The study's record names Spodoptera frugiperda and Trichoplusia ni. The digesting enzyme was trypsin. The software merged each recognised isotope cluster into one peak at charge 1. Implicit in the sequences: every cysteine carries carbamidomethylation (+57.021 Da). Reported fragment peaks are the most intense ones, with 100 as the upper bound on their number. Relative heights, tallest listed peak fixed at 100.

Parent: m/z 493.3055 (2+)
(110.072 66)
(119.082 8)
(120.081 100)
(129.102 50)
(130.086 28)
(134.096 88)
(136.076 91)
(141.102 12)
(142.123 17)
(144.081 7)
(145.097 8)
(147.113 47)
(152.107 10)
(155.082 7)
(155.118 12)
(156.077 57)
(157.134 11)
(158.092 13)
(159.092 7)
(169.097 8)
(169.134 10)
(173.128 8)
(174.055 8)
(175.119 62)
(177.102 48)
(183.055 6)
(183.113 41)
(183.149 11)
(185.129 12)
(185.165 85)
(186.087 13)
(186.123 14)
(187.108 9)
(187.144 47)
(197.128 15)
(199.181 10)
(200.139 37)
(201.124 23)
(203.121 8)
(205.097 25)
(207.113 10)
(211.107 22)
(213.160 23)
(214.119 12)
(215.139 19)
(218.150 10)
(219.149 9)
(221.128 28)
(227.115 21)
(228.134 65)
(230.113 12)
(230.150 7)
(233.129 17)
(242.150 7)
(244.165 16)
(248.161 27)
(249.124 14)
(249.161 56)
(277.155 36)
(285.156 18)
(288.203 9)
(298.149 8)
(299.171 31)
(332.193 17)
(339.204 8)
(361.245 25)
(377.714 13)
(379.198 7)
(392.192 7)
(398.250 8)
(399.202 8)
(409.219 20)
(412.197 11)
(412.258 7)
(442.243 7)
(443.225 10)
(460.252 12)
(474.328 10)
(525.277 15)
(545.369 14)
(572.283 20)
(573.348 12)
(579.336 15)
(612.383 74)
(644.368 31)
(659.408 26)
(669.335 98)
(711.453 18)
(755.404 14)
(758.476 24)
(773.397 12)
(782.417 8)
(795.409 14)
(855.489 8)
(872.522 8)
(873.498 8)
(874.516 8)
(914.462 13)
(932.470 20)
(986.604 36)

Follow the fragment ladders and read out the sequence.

At charge 2+, a precursor m/z of 493.3055 gives a neutral mass of 984.596 Da.

y ladder, starting at 19.018 for water plus a proton, read from the C-terminus:
y1 147.113: +128.095 = K
y2 248.161: +101.048 = T
y3 361.245: +113.084 = L/I
y4 474.328: +113.083 = L/I
y5 545.369: +71.041 = A
y6 659.408: +114.039 = N
y7 758.476: +99.068 = V
y8 872.522: +114.046 = N
Spacing between the final y ion and MH+: 113.08 = L/I

For the matched peptide, LNVNALLTK, the calculated mass is 984.597 Da. The mass differences alone cannot distinguish L from I.

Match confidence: 0.99
Matched peaks:
ion	m/z
y1	147.113
y2	248.161
y3	361.245
y4	474.328
y5	545.369
y6	659.408
y7	758.476
y8	872.522
b2	228.134
y1-H2O	129.102
y1-NH3	130.086
y2-H2O	230.150
y8-NH3	855.489
b2-NH3	211.107
a2	200.139